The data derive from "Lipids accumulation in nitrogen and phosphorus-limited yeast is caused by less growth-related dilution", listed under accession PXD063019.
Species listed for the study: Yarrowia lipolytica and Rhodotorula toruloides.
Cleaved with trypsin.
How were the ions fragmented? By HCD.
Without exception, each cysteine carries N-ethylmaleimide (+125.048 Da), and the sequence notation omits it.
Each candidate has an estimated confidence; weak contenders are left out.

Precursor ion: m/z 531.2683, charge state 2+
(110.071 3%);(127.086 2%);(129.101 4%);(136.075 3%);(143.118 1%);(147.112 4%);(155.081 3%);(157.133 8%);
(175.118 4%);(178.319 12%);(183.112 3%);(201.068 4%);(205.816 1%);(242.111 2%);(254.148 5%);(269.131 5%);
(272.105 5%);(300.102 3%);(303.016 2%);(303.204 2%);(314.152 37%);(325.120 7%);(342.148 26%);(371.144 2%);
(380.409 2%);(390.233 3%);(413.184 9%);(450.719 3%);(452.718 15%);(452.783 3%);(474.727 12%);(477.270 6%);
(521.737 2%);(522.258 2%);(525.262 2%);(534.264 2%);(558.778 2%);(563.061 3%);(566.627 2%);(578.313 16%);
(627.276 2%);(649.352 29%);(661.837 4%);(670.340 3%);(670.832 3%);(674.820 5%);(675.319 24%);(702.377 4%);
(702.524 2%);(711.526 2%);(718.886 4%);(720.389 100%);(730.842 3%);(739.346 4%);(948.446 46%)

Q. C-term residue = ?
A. Lysine (K)

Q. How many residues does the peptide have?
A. Number of residues: 10.

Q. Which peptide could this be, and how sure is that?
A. LCAATSSGVK
Probability correct: 0.99

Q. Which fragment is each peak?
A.
mz,ion
129.10,y1-H2O
147.11,y1
272.11,int CA-CO
300.10,int CA
303.20,y3
314.15,a2
342.15,b2
390.23,y4
413.18,b3
474.73,y9++
477.27,y5
522.26,parent-H2O++
578.31,y6
649.35,y7
702.38,y8-H2O
720.39,y8
948.45,y9

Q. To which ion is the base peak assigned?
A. The ion at m/z 720.389 is y8, corresponding to the last 8 residues (AATSSGVK), charge 1+.